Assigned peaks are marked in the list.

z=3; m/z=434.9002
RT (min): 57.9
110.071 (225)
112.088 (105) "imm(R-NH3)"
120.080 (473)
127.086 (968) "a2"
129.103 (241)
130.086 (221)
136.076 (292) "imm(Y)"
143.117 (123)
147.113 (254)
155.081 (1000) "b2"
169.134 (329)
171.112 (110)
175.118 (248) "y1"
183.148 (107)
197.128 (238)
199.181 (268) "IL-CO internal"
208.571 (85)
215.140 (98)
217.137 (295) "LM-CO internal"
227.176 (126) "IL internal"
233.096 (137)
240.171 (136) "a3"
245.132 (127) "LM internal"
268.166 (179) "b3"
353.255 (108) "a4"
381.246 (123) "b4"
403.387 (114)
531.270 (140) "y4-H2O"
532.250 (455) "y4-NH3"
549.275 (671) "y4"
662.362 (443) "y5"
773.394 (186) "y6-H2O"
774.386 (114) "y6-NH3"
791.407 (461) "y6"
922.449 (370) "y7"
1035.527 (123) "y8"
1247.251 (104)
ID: GPILMELQT[Dehydrated]YR
Confidence: 0.85
Modifications: dehydration on T9
Molecular formula: C59H95N15O16S
Theoretical neutral mass: 1301.6802 Da
Error: -1.1 ppm
Bonds covered: 7 of 10
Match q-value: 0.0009
Measured neutral mass: 1301.679 Da
Residues whose order the peaks leave open: G1-P2, Q8-Y10

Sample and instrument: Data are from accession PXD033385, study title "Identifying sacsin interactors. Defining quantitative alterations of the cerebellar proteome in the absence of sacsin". The study's record names Homo sapiens and Mus musculus. Sample details: strain: C57BL/6; material: cerebellum; genotype: wild type; extract: whole tissue lysate (8 M urea); method: Orbitrap Exploris 480. Proteins were proteolysed with trypsin. Fragmentation was done with HCD.